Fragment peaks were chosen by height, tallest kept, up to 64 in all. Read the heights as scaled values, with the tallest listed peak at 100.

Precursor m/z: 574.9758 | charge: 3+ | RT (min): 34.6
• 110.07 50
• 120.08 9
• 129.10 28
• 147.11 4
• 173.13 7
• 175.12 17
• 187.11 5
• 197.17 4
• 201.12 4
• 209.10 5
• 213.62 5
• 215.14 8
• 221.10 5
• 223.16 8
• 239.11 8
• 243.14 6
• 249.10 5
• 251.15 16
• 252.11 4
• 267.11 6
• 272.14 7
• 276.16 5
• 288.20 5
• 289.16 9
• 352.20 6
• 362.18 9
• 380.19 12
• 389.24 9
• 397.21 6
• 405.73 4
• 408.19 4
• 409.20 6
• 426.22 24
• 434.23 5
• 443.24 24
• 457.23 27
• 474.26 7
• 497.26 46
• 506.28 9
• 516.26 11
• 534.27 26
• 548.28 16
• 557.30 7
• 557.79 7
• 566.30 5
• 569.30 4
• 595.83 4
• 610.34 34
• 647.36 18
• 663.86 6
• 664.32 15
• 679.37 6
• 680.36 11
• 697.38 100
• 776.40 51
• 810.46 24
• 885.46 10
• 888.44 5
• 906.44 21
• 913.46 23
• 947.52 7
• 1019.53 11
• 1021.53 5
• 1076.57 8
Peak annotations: 175.12 = y1 +R, 289.16 = y2 +N, 426.22 = y3 +H, 213.62 = y3²⁺, 497.26 = y4 +A, 610.34 = y5 +L, 697.38 = y6 +S, 810.46 = y7 +L, 405.73 = y7²⁺, 947.52 = y8 +H, 474.26 = y8²⁺, 1076.57 = y9 +E, 663.86 = y11²⁺ +HL, 397.21 = b4, 534.27 = b5 +H, 647.36 = b6 +L, 776.40 = b7 +E, 913.46 = b8 +H, 457.23 = b8²⁺, 557.30 = b10²⁺ +LS, 272.14 = y2-NH3, 409.20 = y3-NH3, 679.37 = y6-H2O, 680.36 = y6-NH3, 516.26 = b5-H2O, 548.28 = b10-H2O²⁺, 506.28 = a5, 885.46 = a8, 569.30 = precursor-NH3³⁺, 173.13 = LS-CO internal, 201.12 = LS internal, 209.10 = AH internal, 215.14 = LT internal, 221.10 = TH-H2O internal, 223.16 = HL-CO internal, 239.11 = TH internal, 243.14 = LE internal, 249.10 = EH-H2O internal, 251.15 = HL internal, 252.11 = HN internal, 267.11 = EH internal, 352.20 = LTH internal, 362.18 = HLE-H2O internal, 380.19 = HLE internal, 110.07 = immonium H, 557.79 = b10²⁺ M+1
Top hit: [Gln->pyro-Glu]-QALTHLEHLSLAHNR (99%)
Modified residues: cyclisation to pyroglutamate on the N-terminus; Molecular formula: C75H119N25O22; Calculated mass: 1721.8962 Da; Error: +5.5 ppm; Taxon: Homo sapiens; Measured neutral mass: 1721.906 Da; Order taken from the database: Q1-T4

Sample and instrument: The sample under study is from Homo sapiens. The fragments were produced by HCD.